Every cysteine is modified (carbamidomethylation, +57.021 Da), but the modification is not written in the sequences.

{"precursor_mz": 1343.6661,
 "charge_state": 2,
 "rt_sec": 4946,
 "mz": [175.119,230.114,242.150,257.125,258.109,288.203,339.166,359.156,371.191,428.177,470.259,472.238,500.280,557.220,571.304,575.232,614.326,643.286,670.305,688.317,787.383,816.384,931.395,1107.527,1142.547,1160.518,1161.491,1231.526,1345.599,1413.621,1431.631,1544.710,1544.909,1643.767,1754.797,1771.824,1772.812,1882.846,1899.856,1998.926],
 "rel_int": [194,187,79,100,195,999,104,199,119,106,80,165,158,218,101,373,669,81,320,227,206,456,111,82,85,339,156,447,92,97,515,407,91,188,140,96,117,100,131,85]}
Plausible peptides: {"SETQELVQQVLSLATQDSDNPDLR": "90%"}
Mods: none; Theoretical neutral mass: 2685.3093 Da; Backbone bonds with an ion: 9 of 23; Taxon: Homo sapiens; Measured neutral mass: 2685.318 Da; Residues the ladder does not order: S1-E5, Q8-A14, T15-D17, S18-D19, P21-D22
Peaks accounted for: 175.12 -> y1, 230.11 -> internal-TQ, 257.13 -> internal-QQ, 258.11 -> internal-QE, 288.20 -> y2, 359.16 -> internal-ETQ, 371.19 -> internal-QEL, 428.18 -> b4-H2O, 470.26 -> internal-QELV, 472.24 -> internal-TQEL, 500.28 -> y4, 557.22 -> b5-H2O, 575.23 -> b5, 614.33 -> y5, 670.31 -> b6-H2O, 688.32 -> b6, 787.38 -> b7, 816.38 -> y7, 1160.52 -> y10

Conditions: Species of origin: Homo sapiens. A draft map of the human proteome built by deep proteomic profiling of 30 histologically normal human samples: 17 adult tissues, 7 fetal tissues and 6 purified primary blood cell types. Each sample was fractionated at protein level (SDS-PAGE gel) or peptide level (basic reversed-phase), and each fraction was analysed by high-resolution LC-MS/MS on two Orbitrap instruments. Conditions of this sample: clinical group: histologically normal; time: fetal; material: placenta; extract: basic reversed-phase peptide fractionation; method: basic reversed-phase fractionation, LTQ Orbitrap Elite; fraction: 15. Precursor fragmentation: HCD.